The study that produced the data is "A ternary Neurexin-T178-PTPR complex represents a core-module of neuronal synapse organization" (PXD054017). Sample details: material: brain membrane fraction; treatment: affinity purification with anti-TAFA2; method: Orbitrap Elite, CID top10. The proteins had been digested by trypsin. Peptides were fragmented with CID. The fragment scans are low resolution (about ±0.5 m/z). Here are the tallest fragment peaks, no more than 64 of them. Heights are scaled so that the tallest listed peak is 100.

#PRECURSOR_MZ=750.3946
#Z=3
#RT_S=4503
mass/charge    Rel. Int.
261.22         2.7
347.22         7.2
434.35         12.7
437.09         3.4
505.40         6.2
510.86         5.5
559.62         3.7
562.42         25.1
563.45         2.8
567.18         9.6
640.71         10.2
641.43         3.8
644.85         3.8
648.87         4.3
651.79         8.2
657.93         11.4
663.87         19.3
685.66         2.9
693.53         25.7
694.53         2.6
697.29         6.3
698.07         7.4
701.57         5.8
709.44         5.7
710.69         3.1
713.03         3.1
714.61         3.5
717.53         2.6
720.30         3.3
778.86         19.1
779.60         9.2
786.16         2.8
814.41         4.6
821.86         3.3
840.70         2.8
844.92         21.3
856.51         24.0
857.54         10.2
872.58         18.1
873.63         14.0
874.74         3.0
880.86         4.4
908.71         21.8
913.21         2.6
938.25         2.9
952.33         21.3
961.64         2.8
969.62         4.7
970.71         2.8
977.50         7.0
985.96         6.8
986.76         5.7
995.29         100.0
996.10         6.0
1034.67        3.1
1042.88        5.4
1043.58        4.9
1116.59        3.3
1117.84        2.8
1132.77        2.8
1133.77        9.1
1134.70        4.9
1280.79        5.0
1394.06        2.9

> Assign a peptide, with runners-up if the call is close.
FIPM(+15.99)PVLYGVFLYMGASSLK
How sure: very high, 99%

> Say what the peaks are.
261.22 b2; 434.35 y4; 562.42 y6; 563.45 y6 iso1; 567.18 b10^2; 640.71 b11^2; 693.53 y7; 694.53 y7 iso1; 701.57 b6; 778.86 b13^2; 814.41 b7; 844.92 b14^2; 856.51 y8; 857.54 y8 iso1; 908.71 b16^2; 952.33 b17^2; 969.62 y9; 970.71 y9 iso1; 977.50 b8; 995.29 y18^2; 1034.67 b9; 1116.59 y10; 1133.77 b10; 1134.70 b10 iso1; 1280.79 b11

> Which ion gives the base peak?
m/z 995.29 is labelled y18^2, which refers to the last 18 residues (PMPVLYGVFLYMGASSLK), charge 2+.

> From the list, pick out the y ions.
y4, y6, y7, y8, y9, y10 and y18.